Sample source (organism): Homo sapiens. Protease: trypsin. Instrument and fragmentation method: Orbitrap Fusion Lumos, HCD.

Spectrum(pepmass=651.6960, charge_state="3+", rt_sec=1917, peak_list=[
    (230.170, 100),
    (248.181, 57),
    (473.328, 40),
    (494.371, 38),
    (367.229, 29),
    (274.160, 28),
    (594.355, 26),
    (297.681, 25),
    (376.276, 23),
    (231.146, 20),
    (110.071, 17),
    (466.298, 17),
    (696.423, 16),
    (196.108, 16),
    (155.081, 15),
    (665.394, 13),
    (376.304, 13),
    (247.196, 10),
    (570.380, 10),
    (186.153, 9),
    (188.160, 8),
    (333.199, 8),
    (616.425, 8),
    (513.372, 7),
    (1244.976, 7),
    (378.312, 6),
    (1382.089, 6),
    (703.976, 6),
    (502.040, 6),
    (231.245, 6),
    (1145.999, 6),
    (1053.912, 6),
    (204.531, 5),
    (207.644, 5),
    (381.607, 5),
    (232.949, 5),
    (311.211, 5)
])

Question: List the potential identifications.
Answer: [TMT6plex]-HVQAVQGPLGS[Phospho]PPK[TMT6plex] (prob. 99%)

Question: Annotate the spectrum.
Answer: 230.17 [intact tag] | 473.33 [y2] | 367.23 [b1] | 594.36 [b3] | 297.68 [b3²⁺] | 376.28 [y1] | 110.07 [immonium H] | 466.30 [b2] | 696.42 [y5-H3PO4] | 665.39 [b4] | 570.38 [y3] | 333.20 [b4²⁺]

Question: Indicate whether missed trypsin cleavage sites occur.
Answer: No site was missed.